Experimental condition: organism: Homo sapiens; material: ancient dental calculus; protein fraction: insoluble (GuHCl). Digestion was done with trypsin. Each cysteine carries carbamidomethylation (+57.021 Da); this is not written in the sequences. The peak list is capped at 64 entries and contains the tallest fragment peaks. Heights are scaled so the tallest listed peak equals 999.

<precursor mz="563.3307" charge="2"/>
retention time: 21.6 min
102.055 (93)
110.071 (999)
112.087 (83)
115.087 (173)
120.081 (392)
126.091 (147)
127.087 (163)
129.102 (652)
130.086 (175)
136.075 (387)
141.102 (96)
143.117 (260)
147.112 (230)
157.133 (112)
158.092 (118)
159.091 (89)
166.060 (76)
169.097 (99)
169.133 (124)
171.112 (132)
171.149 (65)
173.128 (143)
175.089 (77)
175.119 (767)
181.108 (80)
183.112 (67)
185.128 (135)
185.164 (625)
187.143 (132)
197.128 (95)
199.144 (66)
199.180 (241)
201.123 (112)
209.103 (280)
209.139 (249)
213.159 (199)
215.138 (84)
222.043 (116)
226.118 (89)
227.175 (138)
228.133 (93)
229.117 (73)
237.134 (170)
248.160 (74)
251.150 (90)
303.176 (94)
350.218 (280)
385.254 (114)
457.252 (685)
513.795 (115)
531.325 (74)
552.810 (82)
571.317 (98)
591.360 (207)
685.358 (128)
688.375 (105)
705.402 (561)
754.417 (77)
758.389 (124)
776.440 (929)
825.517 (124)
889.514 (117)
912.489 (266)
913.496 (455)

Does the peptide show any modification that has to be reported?
Nope.

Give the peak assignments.
- y1+ +R, 175.119
- y5+, 591.360
- y6+ +N, 705.402
- y7+ +A, 776.440
- y8+ +H, 913.496
- y8++, 457.252
- y9++ +L, 513.795
- b2+ +VL, 213.159
- b3+ +H, 350.218
- y1-NH3+, 158.092
- y6-NH3+, 688.375
- a2+, 185.164
- GI-CO internal, 143.117
- GI internal, 171.112
- HA-CO internal, 181.108
- HA internal, 209.103
- LH internal, 251.150
- H immonium, 110.071
- R-NH3 immonium, 112.087
- F immonium, 120.081

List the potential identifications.
VLHANFGIVR, probability 99%